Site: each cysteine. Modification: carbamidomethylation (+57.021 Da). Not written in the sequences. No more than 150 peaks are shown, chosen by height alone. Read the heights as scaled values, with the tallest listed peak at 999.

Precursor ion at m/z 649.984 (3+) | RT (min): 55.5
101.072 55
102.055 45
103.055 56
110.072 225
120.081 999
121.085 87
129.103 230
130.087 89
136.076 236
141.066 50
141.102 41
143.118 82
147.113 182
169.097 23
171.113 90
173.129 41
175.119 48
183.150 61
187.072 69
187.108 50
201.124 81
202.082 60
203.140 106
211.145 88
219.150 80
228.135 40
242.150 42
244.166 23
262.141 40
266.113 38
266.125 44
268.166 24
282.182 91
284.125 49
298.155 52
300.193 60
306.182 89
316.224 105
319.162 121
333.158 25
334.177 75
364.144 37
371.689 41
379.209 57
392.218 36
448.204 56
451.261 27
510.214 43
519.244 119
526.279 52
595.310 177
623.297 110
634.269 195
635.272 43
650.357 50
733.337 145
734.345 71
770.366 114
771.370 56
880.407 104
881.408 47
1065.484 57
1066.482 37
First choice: M[Oxidation]PHQLFIGGAFVDAEGDK [near certain, 98%]
Modified residues: oxidation on M1
Elemental formula: C87H130N22O27S
Calculated monoisotopic mass: 1946.9196 Da
Share of listed intensity explained: 66%
Source protein: 10-formyltetrahydrofolate dehydrogenase (ALDH1L1, H9H007)
Organism: Equus caballus
Neutral mass: 1946.930 Da
Peak annotations:
* 101.072 = imm Q
* 102.055 = imm E
* 110.072 = imm H
* 120.081 = imm F
* 121.085 = imm F 13C
* 129.103 = y1-H2O
* 130.087 = y1-NH3
* 143.118 = int IG-CO
* 147.113 = y1
* 171.113 = int IG
* 187.072 = int DA
* 228.135 = int IGG
* 242.150 = int QL
* 262.141 = y2
* 266.125 = int HQ
* 319.162 = y3
* 333.158 = int GGAF
* 364.144 = b3-H2O
* 379.209 = int HQL
* 448.204 = y4
* 510.214 = b4
* 519.244 = y5
* 526.279 = int HQLF
* 623.297 = b5
* 634.269 = y6
* 635.272 = y6 13C
* 733.337 = y7
* 734.345 = y7 13C
* 770.366 = b6
* 771.370 = b6 13C
* 880.407 = y8
* 881.408 = y8 13C
* 1065.484 = y11
* 1066.482 = y11 13C

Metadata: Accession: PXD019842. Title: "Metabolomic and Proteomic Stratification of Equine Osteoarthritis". The sample originates from Equus caballus. The sample: material: synovial fluid; extract: ProteoMiner depleted. The enzyme used for digestion was trypsin. The instrument in this experiment was Q Exactive.